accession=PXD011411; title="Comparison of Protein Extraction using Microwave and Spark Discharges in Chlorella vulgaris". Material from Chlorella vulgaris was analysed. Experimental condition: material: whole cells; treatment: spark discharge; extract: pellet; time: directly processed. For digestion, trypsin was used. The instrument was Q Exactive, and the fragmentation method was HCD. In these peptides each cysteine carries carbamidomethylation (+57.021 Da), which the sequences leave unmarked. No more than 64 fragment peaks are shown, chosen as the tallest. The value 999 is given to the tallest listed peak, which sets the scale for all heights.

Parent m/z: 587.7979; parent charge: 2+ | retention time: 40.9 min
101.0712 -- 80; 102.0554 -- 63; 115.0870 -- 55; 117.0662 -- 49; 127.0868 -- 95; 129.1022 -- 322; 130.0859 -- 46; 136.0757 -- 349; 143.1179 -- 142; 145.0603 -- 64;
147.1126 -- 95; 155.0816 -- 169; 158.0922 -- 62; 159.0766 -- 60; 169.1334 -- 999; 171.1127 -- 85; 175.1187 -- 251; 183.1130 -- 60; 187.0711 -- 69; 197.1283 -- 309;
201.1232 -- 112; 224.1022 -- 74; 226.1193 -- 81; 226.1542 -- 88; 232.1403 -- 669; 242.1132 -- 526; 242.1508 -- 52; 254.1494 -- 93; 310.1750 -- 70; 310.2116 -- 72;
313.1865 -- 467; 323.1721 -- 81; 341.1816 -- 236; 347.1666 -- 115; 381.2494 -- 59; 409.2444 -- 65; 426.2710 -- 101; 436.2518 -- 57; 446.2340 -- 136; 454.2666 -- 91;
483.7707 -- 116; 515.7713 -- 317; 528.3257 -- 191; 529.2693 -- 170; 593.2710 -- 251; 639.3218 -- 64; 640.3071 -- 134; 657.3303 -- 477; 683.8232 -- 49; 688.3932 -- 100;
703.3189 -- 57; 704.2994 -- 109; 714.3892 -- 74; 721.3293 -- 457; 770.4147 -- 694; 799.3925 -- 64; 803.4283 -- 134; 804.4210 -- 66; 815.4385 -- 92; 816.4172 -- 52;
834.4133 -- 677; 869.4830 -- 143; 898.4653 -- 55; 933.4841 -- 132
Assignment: SGPVLQM[Oxidation]VDGR (confident)
PTMs: oxidation on M7
Molecular formula: C48H83N15O17S
Calculated monoisotopic mass: 1173.5812 Da
Error: +0.0 ppm
Cleavages seen: 9 of 10
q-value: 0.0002
Protein match: Uncharacterized protein (D9Q98_002567, A0A9D4TTK8)
Location: 82-92
Protein's organism: Chlorella vulgaris
Residues the ladder does not order: S1-G2
Peak labels: [(101.0712, "Q immonium"), (117.0662, "a2"), (145.0603, "b2"), (158.0922, "y1-NH3"), (175.1187, "y1"), (224.1022, "b3-H2O"), (232.1403, "y2"), (242.1132, "b3"), (254.1494, "internal GPV"), (310.2116, "internal PVL"), (313.1865, "a4"), (323.1721, "b4-H2O"), (341.1816, "b4"), (347.1666, "y3"), (426.2710, "a5"), (436.2518, "b5-H2O"), (446.2340, "y4"), (454.2666, "b5"), (483.7707, "y9-CH4SO^2"), (515.7713, "y9^2"), (529.2693, "y5-CH4SO"), (593.2710, "y5"), (657.3303, "y6-CH4SO"), (703.3189, "y6-H2O"), (704.2994, "y6-NH3"), (721.3293, "y6"), (770.4147, "y7-CH4SO"), (834.4133, "y7"), (869.4830, "y8-CH4SO"), (933.4841, "y8")]